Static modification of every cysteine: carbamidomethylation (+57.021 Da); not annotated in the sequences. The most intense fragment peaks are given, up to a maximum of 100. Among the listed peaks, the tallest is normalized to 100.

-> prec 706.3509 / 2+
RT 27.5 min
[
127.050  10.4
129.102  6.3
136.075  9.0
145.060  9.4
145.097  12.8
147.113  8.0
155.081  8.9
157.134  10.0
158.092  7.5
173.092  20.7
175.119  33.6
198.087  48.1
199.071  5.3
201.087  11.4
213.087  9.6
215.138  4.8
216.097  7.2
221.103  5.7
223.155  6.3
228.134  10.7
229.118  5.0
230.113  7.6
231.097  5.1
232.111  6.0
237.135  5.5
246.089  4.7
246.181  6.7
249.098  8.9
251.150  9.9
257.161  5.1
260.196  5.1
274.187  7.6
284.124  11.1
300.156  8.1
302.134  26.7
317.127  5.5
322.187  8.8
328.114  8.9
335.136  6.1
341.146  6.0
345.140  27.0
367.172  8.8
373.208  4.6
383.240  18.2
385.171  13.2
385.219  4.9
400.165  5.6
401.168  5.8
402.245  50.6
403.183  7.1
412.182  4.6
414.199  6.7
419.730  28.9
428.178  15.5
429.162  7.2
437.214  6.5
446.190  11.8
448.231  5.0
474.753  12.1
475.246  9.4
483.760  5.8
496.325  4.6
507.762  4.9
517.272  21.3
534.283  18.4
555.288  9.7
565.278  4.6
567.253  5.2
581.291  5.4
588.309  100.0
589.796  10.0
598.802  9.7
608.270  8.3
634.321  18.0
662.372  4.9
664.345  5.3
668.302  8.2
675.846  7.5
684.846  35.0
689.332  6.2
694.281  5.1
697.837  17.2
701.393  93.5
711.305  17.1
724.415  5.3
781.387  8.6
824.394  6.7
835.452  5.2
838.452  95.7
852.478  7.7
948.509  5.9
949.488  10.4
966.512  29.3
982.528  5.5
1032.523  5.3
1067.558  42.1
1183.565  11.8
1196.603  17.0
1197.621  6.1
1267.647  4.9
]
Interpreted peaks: 145.06 b1, 158.09 y1-NH3, 173.09 int. AE-CO, 175.12 y1, 198.09 b2-H2O, 201.09 int. AE, 213.09 int. ET-H2O, 216.10 b2, 223.16 int. HI-CO, 228.13 int. QV, 230.11 int. TQ, 231.10 int. ET, 251.15 int. HI, 257.16 y2-NH3, 274.19 y2, 284.12 int. AET-H2O, 300.16 int. IAD, 302.13 int. AET, 322.19 int. HIA, 345.14 b3, 367.17 int. TQH, 385.22 y3-NH3, 402.25 y3, 414.20 int. ADQV, 419.73 y7²⁺, 428.18 b4-H2O, 437.21 int. HIAD, 446.19 b4, 474.75 y8-H2O²⁺, 475.25 y8-NH3²⁺, 483.76 y8²⁺, 517.27 y4, 534.28 y9²⁺, 588.31 y5, 589.80 y10-H2O²⁺, 598.80 y10²⁺, 634.32 y11²⁺, 694.28 b6-NH3, 697.84 parent-NH3²⁺, 701.39 y6, 711.31 b6, 824.39 b7, 838.45 y7, 948.51 y8-H2O, 949.49 y8-NH3, 966.51 y8, 1067.56 y9, 1196.60 y10, 1267.65 y11
Ranking:
1. (+43.01)-TAETQHIADQVR (99%)
Formula: C57H94N20O22
Theoretical neutral mass: 1410.6852 Da
Protein: Cystatin-B (CSTB, P04080)
Location: 13-24
Organism: Homo sapiens
Neutral mass: 1410.687 Da
Stretches of unproven order: none

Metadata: The sample was obtained from Homo sapiens. The sample: clinical group: histologically normal; time: adult; material: monocytes; extract: basic reversed-phase peptide fractionation; method: basic reversed-phase fractionation, LTQ Orbitrap Elite; fraction: 14. Fragmentation mode: HCD.